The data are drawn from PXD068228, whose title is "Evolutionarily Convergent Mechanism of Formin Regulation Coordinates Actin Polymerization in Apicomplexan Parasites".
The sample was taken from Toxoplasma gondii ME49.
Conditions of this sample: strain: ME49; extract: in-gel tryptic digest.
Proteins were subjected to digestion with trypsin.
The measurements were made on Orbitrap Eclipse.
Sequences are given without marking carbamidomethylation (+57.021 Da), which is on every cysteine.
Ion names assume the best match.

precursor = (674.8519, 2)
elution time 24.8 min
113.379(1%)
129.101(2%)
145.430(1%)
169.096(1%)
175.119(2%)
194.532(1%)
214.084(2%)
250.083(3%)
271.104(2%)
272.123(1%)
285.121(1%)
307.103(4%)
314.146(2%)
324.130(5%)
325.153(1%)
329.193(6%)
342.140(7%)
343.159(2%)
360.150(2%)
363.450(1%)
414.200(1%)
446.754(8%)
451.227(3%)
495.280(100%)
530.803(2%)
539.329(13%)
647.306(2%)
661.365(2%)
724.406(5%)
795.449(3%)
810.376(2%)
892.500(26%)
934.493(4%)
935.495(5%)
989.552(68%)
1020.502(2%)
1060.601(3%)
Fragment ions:
  175.12 y1 +R
  329.19 y3 +PG
  539.33 y5 +PL
  724.41 y7 +GQ
  795.45 y8 +A
  892.50 y9 +P
  446.75 y9²⁺
  989.55 y10 +P
  495.28 y10²⁺
  1060.60 y11 +A
  530.80 y11²⁺
  360.15 b5
  810.38 b10
  1020.50 b12 +PL
  271.10 b4-H2O
  342.14 b5-H2O
  169.10 AP internal
  451.23 PPAGQ internal
Proposed peptides:
1. GSGSAPPAGQPLPGR | 99%
PTMs: none | Chemical formula: C57H93N19O19 | Precursor error: -0.2 ppm | Share of listed intensity explained: 86% | Cleavages seen: 8 of 14 | From protein: RNA recognition motif-containing protein (TGME49_270880, S8F1H5) | Protein's organism: Toxoplasma gondii | Observed mass: 1347.689 Da | Stretches of unproven order: G1-S4, G9-Q10, P11-L12, P13-G14